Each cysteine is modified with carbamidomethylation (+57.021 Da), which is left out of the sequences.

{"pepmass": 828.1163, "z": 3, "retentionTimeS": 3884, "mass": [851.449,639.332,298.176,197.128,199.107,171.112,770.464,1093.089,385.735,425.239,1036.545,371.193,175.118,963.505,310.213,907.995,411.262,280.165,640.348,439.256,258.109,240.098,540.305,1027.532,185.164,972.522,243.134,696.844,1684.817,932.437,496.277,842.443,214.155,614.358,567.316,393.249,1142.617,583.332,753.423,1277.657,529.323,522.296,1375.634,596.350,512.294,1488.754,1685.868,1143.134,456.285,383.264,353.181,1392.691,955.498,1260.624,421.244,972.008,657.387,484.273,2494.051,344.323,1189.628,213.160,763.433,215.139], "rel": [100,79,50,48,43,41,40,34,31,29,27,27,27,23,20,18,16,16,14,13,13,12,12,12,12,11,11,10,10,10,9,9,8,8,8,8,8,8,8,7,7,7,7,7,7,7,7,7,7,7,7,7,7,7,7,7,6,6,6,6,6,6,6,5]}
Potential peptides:
1) TPVLEQLPVLDASFSDLGAPTRR: 99%
Modified residues: none
Elemental formula: C110H180N30O35
Theoretical neutral mass: 2481.3227 Da
Precursor mass error: +1.7 ppm
Matched intensity: 92%
Cleavages seen: 13 of 22
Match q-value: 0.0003
Observed mass: 2481.327 Da
Residues whose order the peaks leave open: T1-P2, P8-L10, A12-F14, S15-D16, G18-A19, P20-R22
Ion assignments: a2+ at 171.112; y1+ at 175.118; internal-VL-CO at 185.164; internal-PV at 197.128; b2+ at 199.107; internal-VL at 213.160; internal-LE-CO at 215.139; internal-EQ-H2O at 240.098; internal-LE at 243.134; internal-EQ at 258.109; b3-H2O+ at 280.165; b3+ at 298.176; internal-PVL at 310.213; internal-LEQ-H2O at 353.181; internal-LEQ at 371.193; a4+ at 383.264; y7++ at 385.735; b4-H2O+ at 393.249; b4+ at 411.262; internal-PVLD at 425.239; internal-PVLE at 439.256; internal-LEQL at 484.273; internal-PVLDA at 496.277; y4-NH3+ at 512.294; b5-H2O+ at 522.296; y4+ at 529.323; b5+ at 540.305; internal-PVLEQ at 567.316; y5-NH3+ at 583.332; y12++ at 639.332; y6-NH3+ at 640.348; y6+ at 657.387; y13++ at 696.844; y7-NH3+ at 753.423; b7-H2O+ at 763.433; y7+ at 770.464; y16-H2O++ at 842.443; y16++ at 851.449; y17++ at 907.995; y9-NH3+ at 955.498; y18-NH3++ at 963.505; y18++ at 972.008; y9+ at 972.522; y19-H2O++ at 1027.532; y19++ at 1036.545; y20++ at 1093.089; y21++ at 1142.617; y12-NH3+ at 1260.624; y12+ at 1277.657; y13-NH3+ at 1375.634; y13+ at 1392.691; y14-NH3+ at 1488.754

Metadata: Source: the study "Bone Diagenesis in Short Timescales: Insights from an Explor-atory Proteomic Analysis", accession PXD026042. The sample analysed here came from Rattus rattus. Proteins were proteolysed with trypsin. Instrument of acquisition: Q Exactive HF.